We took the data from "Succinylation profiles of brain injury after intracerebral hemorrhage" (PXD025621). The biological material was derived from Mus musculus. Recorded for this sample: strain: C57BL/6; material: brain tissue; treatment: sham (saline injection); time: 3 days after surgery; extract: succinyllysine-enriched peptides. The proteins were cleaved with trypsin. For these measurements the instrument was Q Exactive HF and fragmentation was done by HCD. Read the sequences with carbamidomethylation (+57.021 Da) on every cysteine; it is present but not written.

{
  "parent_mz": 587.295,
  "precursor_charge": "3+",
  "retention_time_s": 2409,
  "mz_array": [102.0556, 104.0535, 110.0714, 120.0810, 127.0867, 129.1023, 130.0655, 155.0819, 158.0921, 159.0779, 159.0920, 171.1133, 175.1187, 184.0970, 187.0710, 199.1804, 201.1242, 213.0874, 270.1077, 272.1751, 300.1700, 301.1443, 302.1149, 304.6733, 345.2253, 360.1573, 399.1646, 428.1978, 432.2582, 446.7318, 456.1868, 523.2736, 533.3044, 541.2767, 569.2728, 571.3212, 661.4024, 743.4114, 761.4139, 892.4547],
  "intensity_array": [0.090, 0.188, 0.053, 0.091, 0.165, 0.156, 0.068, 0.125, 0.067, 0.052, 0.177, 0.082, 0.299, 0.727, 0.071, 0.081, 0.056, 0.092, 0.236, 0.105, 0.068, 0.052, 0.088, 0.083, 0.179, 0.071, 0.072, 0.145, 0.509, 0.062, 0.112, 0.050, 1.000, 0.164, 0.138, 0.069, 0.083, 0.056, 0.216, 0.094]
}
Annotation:
| m/z | ion |
|---|---|
| 175.1187 | y1 +R |
| 345.2253 | y3 +GL |
| 432.2582 | y4 +S |
| 533.3044 | y5 +T |
| 761.4139 | y6 +K[+100.0160] |
| 892.4547 | y7 +M |
| 446.7318 | y7++ |
| 155.0819 | b2 +GP |
| 270.1077 | b3 +D |
| 456.1868 | b4 +W |
| 569.2728 | b5 +I |
| 158.0921 | y1-NH3 |
| 743.4114 | y6-H2O |
| 127.0867 | a2 |
| 541.2767 | a5 |
| 159.0779 | int. GE-CO |
| 171.1133 | int. LG |
| 187.0710 | int. GE |
| 213.0874 | int. PD |
| 272.1751 | int. WI-CO |
| 300.1700 | int. WI |
| 302.1149 | int. DW |
| 360.1573 | int. MK[+100.0160] |
| 399.1646 | int. PDW |
| 102.0556 | immonium E |
| 104.0535 | immonium M |
| 159.0920 | immonium W |
Call: GPDWILGEMK[+100.0160]TSGLR
Match confidence: confident, 99%
Competing matches: none in contention
PTMs: succinylation on K10; Formula: C77H122N20O25S; Species: Mus musculus